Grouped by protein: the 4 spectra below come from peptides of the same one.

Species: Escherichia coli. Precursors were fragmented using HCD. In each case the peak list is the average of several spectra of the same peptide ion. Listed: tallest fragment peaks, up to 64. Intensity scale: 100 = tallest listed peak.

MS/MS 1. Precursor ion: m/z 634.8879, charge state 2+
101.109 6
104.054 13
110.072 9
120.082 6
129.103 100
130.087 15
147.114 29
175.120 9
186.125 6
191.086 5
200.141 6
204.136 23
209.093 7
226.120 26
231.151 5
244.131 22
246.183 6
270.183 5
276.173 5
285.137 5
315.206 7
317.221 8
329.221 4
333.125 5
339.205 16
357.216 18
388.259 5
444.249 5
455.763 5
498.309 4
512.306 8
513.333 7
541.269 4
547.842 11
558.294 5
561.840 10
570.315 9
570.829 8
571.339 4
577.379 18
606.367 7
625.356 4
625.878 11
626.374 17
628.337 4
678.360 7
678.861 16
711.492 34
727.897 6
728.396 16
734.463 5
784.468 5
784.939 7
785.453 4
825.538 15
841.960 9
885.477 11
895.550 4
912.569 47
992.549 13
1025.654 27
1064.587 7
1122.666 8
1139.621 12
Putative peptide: DKLSNPVRLVK
Match probability: 99%
Peak annotations:
101.109  imm K
129.103  y1-18
130.087  y1-17
147.114  y1
226.120  b2-18
244.131  b2
246.183  y2
329.221  a3
339.205  b3-18
357.216  b3
444.249  b4
455.763  b8^2+
512.306  b9^2+
513.333  y9^2+
541.269  b5-17
558.294  b5
561.840  b10^2+
577.379  y10^2+
626.374  precursor-17^2+
711.492  y6
825.538  y7
895.550  y8-17
912.569  y8
1025.654  y9
1122.666  b10

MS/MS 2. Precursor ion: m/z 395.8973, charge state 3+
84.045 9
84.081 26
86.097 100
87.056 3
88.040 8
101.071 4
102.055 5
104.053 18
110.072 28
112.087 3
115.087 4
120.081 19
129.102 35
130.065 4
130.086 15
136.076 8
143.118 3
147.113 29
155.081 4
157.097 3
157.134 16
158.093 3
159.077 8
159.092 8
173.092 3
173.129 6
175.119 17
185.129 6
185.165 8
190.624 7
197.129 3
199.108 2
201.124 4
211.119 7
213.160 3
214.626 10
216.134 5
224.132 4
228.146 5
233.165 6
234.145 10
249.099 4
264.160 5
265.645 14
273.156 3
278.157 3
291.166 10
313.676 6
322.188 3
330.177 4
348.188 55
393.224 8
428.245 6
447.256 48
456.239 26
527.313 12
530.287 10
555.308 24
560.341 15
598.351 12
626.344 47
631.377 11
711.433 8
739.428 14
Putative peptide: ARPMVAIVGGSK
Match probability: 99%
Peak annotations:
84.081  imm K-17
86.097  imm L/I
104.053  imm M
112.087  imm R-17
129.102  y1-18
130.086  y1-17
147.113  y1
157.097  VG internal
157.134  AI-28 internal
185.129  AI internal
185.165  IV-28 internal
211.119  b2-17
213.160  IV internal
216.134  y2-18
224.132  y5^2+
228.146  b2
234.145  y2
273.156  y3-18
278.157  b5^2+
291.166  y3
313.676  b6^2+
330.177  y4-18
348.188  y4
428.245  a4
447.256  y5
456.239  b4
527.313  a5
555.308  b5
560.341  y6
598.351  a6
626.344  b6
631.377  y7
711.433  a7
739.428  b7

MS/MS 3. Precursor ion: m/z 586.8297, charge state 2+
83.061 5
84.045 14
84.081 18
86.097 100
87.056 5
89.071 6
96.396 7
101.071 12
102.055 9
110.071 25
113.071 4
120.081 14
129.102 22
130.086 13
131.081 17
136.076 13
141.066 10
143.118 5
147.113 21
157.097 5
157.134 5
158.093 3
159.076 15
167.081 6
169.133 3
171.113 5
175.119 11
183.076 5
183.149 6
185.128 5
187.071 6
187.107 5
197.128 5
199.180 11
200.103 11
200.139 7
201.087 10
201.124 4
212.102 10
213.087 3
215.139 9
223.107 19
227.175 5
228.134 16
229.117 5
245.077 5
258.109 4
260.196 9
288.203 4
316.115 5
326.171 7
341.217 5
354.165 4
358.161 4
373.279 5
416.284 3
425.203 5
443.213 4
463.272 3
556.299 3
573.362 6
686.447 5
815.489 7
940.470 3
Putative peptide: ASAQELAEILK
Match probability: 99%
Peak annotations:
84.045  imm E-18
84.081  imm K-17
86.097  imm L/I
101.071  imm Q
102.055  imm E
129.102  y1-18
130.086  y1-17
131.081  a2
141.066  b2-18
147.113  y1
159.076  b2
212.102  b3-18
260.196  y2
373.279  y3
443.213  ELAE internal
463.272  y8-18^2+
573.362  y5
686.447  y6
815.489  y7

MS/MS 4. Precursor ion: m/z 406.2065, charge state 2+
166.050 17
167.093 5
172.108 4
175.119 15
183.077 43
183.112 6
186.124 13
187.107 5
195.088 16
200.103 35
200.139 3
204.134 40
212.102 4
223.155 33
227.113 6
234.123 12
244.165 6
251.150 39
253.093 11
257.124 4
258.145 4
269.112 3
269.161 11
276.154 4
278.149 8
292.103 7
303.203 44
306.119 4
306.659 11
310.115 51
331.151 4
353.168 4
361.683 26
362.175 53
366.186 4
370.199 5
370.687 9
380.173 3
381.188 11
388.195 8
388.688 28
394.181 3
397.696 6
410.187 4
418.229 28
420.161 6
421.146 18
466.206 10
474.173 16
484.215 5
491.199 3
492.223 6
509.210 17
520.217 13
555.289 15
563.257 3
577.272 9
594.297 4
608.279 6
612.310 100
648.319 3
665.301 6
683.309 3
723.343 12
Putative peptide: AQGHDVGK
Match probability: 99%
Peak annotations:
167.093  GH-28 internal
172.108  a2
183.077  b2-17
186.124  y2-18
187.107  y2-17
195.088  GH internal
200.103  b2
204.134  y2
253.093  HD internal
257.124  b3
278.149  y5^2+
303.203  y3
306.659  y6^2+
310.115  GHD internal
361.683  y7-18^2+
362.175  y7-17^2+
366.186  a4
370.687  y7^2+
394.181  b4
397.696  precursor-17^2+
418.229  y4
491.199  b5-18
509.210  b5
555.289  y5
594.297  y6-18
608.279  b6
612.310  y6
665.301  b7
723.343  y7-17

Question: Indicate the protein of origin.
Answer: Phosphoglycerate kinase (pgk, P0A799).

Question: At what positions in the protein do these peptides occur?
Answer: DKLSNPVRLVK (83-93), ARPMVAIVGGSK (182-193), AQGHDVGK (224-231), ASAQELAEILK (289-299).

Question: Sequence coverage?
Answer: The coverage comes to 42 of 387 residues, or 11%.